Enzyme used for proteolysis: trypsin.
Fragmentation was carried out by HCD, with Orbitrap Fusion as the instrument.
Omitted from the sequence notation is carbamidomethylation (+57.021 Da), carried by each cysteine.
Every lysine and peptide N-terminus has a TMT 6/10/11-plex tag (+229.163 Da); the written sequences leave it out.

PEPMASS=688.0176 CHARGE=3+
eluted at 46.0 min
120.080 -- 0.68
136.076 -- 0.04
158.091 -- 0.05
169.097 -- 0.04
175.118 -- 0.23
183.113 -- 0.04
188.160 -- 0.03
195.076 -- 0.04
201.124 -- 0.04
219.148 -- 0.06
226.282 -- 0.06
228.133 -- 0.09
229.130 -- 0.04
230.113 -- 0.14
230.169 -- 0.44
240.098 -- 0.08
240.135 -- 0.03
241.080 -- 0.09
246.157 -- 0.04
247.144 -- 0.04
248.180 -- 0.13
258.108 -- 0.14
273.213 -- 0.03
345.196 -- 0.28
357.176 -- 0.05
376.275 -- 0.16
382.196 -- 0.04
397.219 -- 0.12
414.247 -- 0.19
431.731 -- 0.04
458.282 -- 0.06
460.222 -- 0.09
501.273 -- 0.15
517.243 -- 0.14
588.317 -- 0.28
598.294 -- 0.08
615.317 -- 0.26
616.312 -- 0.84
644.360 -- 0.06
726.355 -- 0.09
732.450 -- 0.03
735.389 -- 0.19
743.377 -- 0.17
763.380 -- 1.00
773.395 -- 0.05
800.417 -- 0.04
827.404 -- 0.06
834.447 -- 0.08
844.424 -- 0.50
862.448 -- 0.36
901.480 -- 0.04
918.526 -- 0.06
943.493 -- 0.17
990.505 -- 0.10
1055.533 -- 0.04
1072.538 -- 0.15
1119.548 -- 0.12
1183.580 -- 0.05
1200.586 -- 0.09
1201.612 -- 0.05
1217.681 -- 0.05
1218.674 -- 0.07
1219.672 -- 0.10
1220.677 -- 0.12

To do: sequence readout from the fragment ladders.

The precursor appears at m/z 688.0176 with charge 3+; its neutral mass is 2061.031 Da.

From a start of water plus a proton (19.018), the y ions read from the C-terminal end:
y1 175.118: +156.100 = R
y2 246.157: +71.039 = A
y4 414.247: +168.090 = a gap, perhaps A + P
y5 501.273: +87.026 = S
y6 615.317: +114.044 = N
y7 743.377: +128.060 = Q
y8 844.424: +101.047 = T
y9 943.493: +99.069 = V
y10 1072.538: +129.045 = E
y11 1200.586: +128.048 = Q
Intact peptide (MH+) less the final y ion: 861.45 = a gap (residues unknown)

b ions: N-terminus first, starting mass one proton (1.007):
b1 345.196: +344.189 = D with the terminal +229.16
b2 460.222: +115.026 = D
b3 517.243: +57.021 = G
b4 616.312: +99.069 = V
b5 763.380: +147.068 = F
b6 862.448: +99.068 = V
b7 990.505: +128.057 = Q
b8 1119.548: +129.043 = E

That gives DDGVFVQEVTQNS{168.090}AR; these steps do not settle the rest.

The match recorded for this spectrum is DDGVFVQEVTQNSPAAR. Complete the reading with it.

- PA: calculated 168.090, observed 168.090
The peptide's calculated mass is 2061.033 Da.

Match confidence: 99%
Annotation: 120.08 [F immonium]; 158.09 [y1-NH3]; 169.10 [int(PA)]; 175.12 [y1]; 183.11 [int(VT-H2O)]; 201.12 [int(VT)]; 219.15 [int(VF-CO)]; 228.13 [int(VQ)]; 229.13 [y2-NH3]; 230.11 [int(TQ)]; 230.17 [cleaved tag]; 240.10 [int(QE-H2O)]; 240.14 [int(PAA)]; 246.16 [y2]; 247.14 [int(VF)]; 258.11 [int(QE)]; 345.20 [b1]; 357.18 [int(VQE)]; 397.22 [y4-NH3]; 414.25 [y4]; 460.22 [b2]; 501.27 [y5]; 517.24 [b3]; 588.32 [a4]; 615.32 [y6]; 616.31 [b4]; 726.36 [y7-NH3]; 735.39 [a5]; 743.38 [y7]; 763.38 [b5]; 773.40 [y14++]; 827.40 [y8-NH3]; 834.45 [a6]; 844.42 [y8]; 862.45 [b6]; 943.49 [y9]; 990.51 [b7]; 1072.54 [y10]; 1119.55 [b8]; 1200.59 [y11]